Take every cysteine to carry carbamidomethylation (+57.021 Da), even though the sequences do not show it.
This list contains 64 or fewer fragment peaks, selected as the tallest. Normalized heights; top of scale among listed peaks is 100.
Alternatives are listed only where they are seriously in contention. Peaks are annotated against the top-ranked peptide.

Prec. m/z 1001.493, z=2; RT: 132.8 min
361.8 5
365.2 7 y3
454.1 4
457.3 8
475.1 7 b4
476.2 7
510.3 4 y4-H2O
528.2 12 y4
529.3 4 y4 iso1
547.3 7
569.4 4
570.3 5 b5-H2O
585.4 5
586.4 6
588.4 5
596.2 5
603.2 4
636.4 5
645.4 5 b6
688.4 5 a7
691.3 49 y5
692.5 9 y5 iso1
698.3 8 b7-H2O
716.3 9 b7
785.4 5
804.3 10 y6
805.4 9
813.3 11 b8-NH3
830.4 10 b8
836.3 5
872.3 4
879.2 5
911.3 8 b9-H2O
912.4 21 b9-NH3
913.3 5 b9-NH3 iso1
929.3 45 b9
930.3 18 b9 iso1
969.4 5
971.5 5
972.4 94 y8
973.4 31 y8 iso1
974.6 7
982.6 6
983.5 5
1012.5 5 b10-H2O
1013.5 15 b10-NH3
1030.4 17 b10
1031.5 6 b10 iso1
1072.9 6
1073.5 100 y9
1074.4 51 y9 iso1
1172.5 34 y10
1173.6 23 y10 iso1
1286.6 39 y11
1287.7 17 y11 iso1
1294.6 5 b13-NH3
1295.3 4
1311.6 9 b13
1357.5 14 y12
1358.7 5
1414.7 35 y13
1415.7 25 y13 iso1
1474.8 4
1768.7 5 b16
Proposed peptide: LMDDLGANVTPAIYYMSK - near certain, 99%
PTMs: none; Elemental formula: C89H140N20O28S2; Monoisotopic mass: 2000.9587 Da; Share of listed intensity explained: 85%; Backbone bonds with an ion: 12 of 17; Source protein: Thiol:disulfide interchange protein DsbG (dsbG, P58320); Residues: 208-225; Taxon: Escherichia coli; Observed mass: 2000.971 Da; Order taken from the database: L1-D4, P11-A12, S17-K18

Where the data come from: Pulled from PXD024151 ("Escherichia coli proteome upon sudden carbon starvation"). Source species: Escherichia coli. Sample conditions: material: cells. Proteins were subjected to digestion with trypsin. Mass spectrometer LTQ Orbitrap Elite, fragmentation CID. Fragment m/z values are accurate only to about 0.5.